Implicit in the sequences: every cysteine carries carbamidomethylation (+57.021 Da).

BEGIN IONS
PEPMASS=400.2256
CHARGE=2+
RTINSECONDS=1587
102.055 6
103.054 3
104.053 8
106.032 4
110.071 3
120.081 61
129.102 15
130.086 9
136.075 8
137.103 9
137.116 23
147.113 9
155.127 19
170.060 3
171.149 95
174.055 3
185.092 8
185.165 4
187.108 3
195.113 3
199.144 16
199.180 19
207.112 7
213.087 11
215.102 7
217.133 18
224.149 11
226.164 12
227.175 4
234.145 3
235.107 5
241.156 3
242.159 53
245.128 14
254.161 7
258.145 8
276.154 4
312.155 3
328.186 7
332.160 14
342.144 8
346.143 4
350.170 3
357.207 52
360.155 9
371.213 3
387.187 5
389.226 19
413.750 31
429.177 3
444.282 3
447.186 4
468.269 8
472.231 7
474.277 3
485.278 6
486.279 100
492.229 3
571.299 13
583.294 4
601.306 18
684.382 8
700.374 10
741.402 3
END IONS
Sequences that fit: {"VVDPFSK(+8)": "high, 99%"}
Chemical formula: C31[13C]6H58N6[15N]2O11; Precursor error: -0.1 ppm; Bonds covered: 6 of 6; From protein: Small ribosomal subunit protein eS1 (RPS3A, P61247); Location: 21-27; Neutral mass: 798.437 Da; Order not shown by the fragments: none
Peak annotations: 486.279 y4+, 171.149 a2+, 120.081 imm F, 242.159 y2+, 137.116 y1-H2O+, 155.127 y1+, 389.226 y3+, 217.133 internal PF-CO, 601.306 y5+, 199.144 b2+, 332.160 internal PFS, 245.128 internal PF, 213.087 internal DP, 224.149 y2-H2O+, 700.374 y6+, 360.155 internal DPF, 185.092 internal DP-CO, 468.269 y4-H2O+, 215.102 internal VD, 207.112 internal FS-CO, 235.107 internal FS, 447.186 internal DPFS, 583.294 y5-H2O+, 371.213 y3-H2O+, 187.108 internal VD-CO, 312.155 internal VDP

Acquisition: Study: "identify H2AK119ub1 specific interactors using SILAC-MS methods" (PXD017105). Organism: Homo sapiens. Experimental condition: strain: HEK293T; material: nuclear extract pull-down; extract: mononucleosome pull-down, in-gel digest; bait: H2AK119ub1 mononucleosome and unmodified H2A mononucleosome mixed. Proteins were proteolysed with trypsin. Spectra were recorded on Q Exactive using HCD fragmentation.